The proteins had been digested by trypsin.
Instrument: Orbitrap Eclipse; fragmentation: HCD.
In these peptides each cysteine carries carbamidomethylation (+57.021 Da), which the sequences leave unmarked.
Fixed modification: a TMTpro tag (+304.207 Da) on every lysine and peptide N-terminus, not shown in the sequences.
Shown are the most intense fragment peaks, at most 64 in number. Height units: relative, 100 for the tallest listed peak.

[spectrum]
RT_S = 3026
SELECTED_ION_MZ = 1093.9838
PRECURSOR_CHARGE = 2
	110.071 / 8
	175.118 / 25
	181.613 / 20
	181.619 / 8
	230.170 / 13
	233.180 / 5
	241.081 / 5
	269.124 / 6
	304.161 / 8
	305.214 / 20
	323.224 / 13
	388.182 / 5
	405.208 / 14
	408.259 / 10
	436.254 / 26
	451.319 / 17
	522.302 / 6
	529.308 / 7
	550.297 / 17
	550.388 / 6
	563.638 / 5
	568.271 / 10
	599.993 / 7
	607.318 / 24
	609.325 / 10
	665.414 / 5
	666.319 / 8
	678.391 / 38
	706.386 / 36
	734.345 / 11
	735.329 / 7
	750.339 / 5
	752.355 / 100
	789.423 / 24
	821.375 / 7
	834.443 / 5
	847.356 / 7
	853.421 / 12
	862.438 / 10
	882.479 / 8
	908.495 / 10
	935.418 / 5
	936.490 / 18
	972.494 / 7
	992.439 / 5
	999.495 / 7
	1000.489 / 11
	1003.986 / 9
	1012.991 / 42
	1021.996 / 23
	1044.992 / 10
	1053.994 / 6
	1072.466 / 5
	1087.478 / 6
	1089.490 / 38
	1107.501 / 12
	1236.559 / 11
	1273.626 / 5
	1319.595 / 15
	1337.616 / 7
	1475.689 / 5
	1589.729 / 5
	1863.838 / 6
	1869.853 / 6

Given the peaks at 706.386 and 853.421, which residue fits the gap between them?
The gap amounts to 147.035; the matching residue is methionine (M) with oxidation at residue mass 147.035.

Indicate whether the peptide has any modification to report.
Yes, it is modified: oxidation on M5 and phosphorylation on S10.

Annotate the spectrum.
y1 = 175.118; int PGN = 269.124; y2 = 304.161; tag ion = 305.214; y3-NH3 = 388.182; y3 = 405.208; a1 = 408.259; b1 = 436.254; a2 = 522.302; b2 = 550.297; y4 = 568.271; b3 = 607.318; a4 = 678.391; b4 = 706.386; y6-H2O = 734.345; y6-NH3 = 735.329; y6 = 752.355; b5-CH4SO = 789.423; y7-H3PO4 = 821.375; b5 = 853.421; y8-H3PO4 = 935.418; b6-CH4SO = 936.490; a6 = 972.494; y9-H3PO4 = 992.439; b6 = 1000.489; prec-H3PO4++ = 1044.992; y10-H3PO4 = 1089.490; y11-H3PO4 = 1236.559; b10-H3PO4 = 1337.616

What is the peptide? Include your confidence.
MNGVM(ox)FPGNS(ph)PSYTER, probability 0.99